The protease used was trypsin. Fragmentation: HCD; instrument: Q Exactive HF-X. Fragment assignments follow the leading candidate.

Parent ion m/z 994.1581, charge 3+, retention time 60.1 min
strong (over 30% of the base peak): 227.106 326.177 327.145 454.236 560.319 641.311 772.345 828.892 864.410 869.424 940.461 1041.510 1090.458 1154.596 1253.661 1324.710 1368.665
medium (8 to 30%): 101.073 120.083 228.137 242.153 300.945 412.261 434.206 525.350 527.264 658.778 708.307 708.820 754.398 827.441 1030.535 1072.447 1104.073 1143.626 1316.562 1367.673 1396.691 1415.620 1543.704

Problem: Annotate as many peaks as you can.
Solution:
* 327.145 = y3
* 527.264 = y5
* 641.311 = y6
* 754.398 = y7
* 869.424 = y8
* 940.461 = y9
* 1041.510 = y10
* 1154.596 = y11
* 1253.661 = y12
* 1324.710 = y13
* 1090.458 = b11
* 1316.562 = b13
* 658.778 = b13++
* 1415.620 = b14
* 708.307 = b14++
* 1543.704 = b15
* 772.345 = b15++
* 828.892 = b16++
* 864.410 = b17++
* 1072.447 = b11-H2O
* 227.106 = int. PE
* 228.137 = int. VQ
* 242.153 = int. QI
* 326.177 = int. PEV
* 412.261 = int. VQIA
* 454.236 = int. PEVQ
* 101.073 = imm. Q

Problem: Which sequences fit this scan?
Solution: AYATHEGDTGSPEVQIAVLTADINSLNGH
Probability: 99%